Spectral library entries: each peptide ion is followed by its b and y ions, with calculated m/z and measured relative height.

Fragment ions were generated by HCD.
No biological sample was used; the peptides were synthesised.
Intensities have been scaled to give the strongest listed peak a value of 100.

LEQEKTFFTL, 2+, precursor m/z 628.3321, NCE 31
233.150:100% <y2>
243.134:63% <b2>
132.102:60% <y1>
876.446:32% <b7>
500.235:31% <b4>
1023.515:31% <b8>
1013.530:28% <y8>
885.472:22% <y7>
371.193:19% <b3>
1124.562:19% <b9>

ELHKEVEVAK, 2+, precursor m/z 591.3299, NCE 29
470.267:100% <y8(2+)>
802.467:34% <y7>
674.372:22% <y6>
147.113:21% <y1>
218.150:21% <y2>
380.193:21% <b3>
526.809:14% <y9(2+)>
317.218:11% <y3>
939.526:9% <y8>
964.510:9% <b8>
1035.547:9% <b9>
865.441:8% <b7>
545.329:7% <y5>
446.261:5% <y4>
508.288:5% <b4>
518.277:4% <b9(2+)>
736.399:4% <b6>
637.330:3% <b5>
243.134:1% <b2>
433.224:1% <b7(2+)>

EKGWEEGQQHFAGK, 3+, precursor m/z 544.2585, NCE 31
687.315:100% <y12(2+)>
501.246:43% <b4>
565.765:32% <y10(2+)>
204.134:31% <y2>
422.240:29% <y4>
559.299:29% <y5>
275.171:24% <y3>
872.437:24% <y8>
436.722:22% <y8(2+)>
147.113:19% <y1>
678.802:19% <b11(2+)>
1001.480:19% <y9>
658.805:14% <y11(2+)>
1130.522:12% <y10>
258.145:10% <b2>
742.831:10% <b13(2+)>
280.153:9% <y5(2+)>
315.166:6% <b3>
751.363:5% <y13(2+)>
605.268:4% <b10(2+)>
759.331:4% <b6>
344.182:2% <y6(2+)>
630.288:2% <b5>
714.321:2% <b12(2+)>
944.411:2% <b8>
1072.469:2% <b9>
1209.528:1% <b10>

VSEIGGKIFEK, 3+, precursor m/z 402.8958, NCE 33
778.446:100% <y7>
423.224:51% <y3>
147.113:37% <y1>
446.269:34% <y8(2+)>
891.530:29% <y8>
389.727:26% <y7(2+)>
536.308:26% <y4>
276.155:16% <y2>
721.424:16% <y6>
187.108:11% <b2>
554.306:11% <y10(2+)>
361.216:5% <y6(2+)>
664.403:5% <y5>
332.705:2% <y5(2+)>
510.790:2% <y9(2+)>
316.150:1% <b3>

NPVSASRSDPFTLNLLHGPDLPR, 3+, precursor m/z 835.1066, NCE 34
654.357:100% <y6>
791.416:90% <y7>
385.256:75% <y3>
914.433:57% <b9>
396.212:47% <y7(2+)>
904.500:40% <y8>
175.119:30% <y1>
311.171:24% <b3>
597.336:24% <y5>
1131.627:22% <y10>
630.304:21% <b12(2+)>
272.172:20% <y2>
212.103:17% <b2>
743.868:17% <b14(2+)>
800.410:17% <b15(2+)>
1017.584:17% <y9>
506.246:9% <b10(2+)>
1097.074:9% <y20(2+)>
1158.554:9% <b11>
1146.608:8% <y21(2+)>
1259.601:8% <b12>
579.781:7% <b11(2+)>
795.444:7% <y14(2+)>
452.754:5% <y8(2+)>
925.481:5% <b17(2+)>
1060.032:5% <b20(2+)>
1372.686:5% <b13>
1486.729:5% <b14>
1589.880:5% <y14>
1712.897:5% <b16>
469.241:4% <b5>
673.383:4% <y12(2+)>
799.406:4% <b8>

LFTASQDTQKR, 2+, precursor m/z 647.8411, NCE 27
648.335:100% <b6>
517.765:23% <y9(2+)>
1034.522:12% <y9>
862.438:10% <y7>
591.299:9% <y10(2+)>
261.160:8% <b2>
647.347:6% <y5>
933.475:6% <y8>
362.207:4% <b3>
467.241:4% <y8(2+)>
532.320:4% <y4>
775.406:4% <y6>
431.723:3% <y7(2+)>
175.119:2% <y1>